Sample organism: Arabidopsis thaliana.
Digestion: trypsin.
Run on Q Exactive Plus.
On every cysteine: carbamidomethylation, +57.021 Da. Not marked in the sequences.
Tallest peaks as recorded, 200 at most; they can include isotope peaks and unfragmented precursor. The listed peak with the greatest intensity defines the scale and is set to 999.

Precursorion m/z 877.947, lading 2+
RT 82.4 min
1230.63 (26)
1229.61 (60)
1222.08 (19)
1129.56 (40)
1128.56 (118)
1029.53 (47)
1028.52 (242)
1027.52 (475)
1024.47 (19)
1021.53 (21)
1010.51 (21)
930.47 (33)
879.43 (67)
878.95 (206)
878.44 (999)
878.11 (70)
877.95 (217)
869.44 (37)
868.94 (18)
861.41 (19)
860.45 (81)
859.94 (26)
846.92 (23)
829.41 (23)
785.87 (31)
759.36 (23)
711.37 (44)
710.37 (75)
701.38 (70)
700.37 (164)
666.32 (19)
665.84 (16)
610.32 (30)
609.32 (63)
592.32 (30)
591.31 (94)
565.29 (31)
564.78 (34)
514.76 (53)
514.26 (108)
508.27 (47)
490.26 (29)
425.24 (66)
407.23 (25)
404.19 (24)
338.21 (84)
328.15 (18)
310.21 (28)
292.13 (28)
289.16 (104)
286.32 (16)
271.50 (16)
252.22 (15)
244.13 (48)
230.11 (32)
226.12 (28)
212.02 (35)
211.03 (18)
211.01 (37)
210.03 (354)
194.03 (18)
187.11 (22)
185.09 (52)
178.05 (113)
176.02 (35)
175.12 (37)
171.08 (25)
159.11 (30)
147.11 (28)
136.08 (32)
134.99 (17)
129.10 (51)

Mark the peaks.
175.12 = y(1); 244.13 = int KD; 289.16 = y(3); 310.21 = a(3); 328.15 = int PTE; 338.21 = b(3); 404.19 = y(4); 407.23 = b(4)-H2O; 425.24 = b(4); 508.27 = b(5)-H2O; 514.26 = y(10)++; 514.76 = y(10)++ isotope; 564.78 = y(11)++; 565.29 = y(11)++ isotope; 609.32 = b(6)-H2O; 610.32 = b(6)-H2O isotope; 665.84 = y(13)++; 700.37 = y(7); 701.38 = y(7) isotope; 710.37 = b(7)-H2O; 711.37 = b(7)-H2O isotope; 829.41 = y(8); 868.94 = precursor-H2O++; 869.44 = precursor-NH3++; 877.95 = precursor++; 930.47 = y(9); 1027.52 = y(10); 1028.52 = y(10) isotope; 1029.53 = y(10) 2nd isotope; 1128.56 = y(11); 1129.56 = y(11) isotope; 1229.61 = y(12)

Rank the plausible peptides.
[-17.0265]-QLLSTTTPTEPAKDGGR, confident

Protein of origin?
Uncharacterized protein (At5g28740, A0A178ULT4), residues 809 to 825; it is shared, with other genes numbering 3.

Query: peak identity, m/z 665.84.
The signal at m/z 665.84 corresponds to y(13)++, namely the last 13 residues (TTTPTEPAKDGGR), charge 2+.